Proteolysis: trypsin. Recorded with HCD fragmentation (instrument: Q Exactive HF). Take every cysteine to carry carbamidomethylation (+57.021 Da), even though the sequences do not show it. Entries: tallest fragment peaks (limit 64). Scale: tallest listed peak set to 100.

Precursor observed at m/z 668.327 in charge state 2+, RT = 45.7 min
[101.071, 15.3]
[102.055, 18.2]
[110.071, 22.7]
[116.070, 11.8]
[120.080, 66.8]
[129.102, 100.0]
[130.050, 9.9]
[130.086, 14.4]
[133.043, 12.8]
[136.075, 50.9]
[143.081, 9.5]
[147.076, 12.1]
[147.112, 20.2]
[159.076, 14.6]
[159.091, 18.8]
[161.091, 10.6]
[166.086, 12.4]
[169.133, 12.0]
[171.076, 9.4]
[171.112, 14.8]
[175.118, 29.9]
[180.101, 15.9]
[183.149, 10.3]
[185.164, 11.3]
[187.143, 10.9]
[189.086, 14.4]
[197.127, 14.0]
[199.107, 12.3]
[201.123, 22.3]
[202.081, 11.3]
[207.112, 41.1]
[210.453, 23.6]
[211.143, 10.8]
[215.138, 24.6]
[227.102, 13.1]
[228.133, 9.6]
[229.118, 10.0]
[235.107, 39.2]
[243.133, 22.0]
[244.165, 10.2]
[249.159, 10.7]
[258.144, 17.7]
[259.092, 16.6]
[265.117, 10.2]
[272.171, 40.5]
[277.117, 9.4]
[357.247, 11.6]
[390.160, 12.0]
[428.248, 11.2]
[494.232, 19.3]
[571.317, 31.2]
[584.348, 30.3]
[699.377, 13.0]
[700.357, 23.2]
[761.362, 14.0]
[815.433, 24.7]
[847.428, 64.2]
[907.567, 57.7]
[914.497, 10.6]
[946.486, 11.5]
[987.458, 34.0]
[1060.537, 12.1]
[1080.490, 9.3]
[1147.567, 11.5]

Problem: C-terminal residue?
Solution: R, that is, arginine.

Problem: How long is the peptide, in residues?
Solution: The peptide is 12 residues long.

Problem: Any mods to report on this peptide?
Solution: No modification to report.

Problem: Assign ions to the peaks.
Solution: 120.080 immonium F, 847.428 y7, 272.171 y2, 571.317 y5, 175.118 y1, 700.357 y6, 102.055 immonium E, 189.086 b2, 1060.537 y9, 390.160 b4, 946.486 y8, 1147.567 y10, 161.091 a2, 171.076 b2-H2O

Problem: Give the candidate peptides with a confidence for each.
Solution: STSNVFEGLEPR (very high)

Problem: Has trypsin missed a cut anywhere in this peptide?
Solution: None present.

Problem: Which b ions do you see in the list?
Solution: b2 and b4.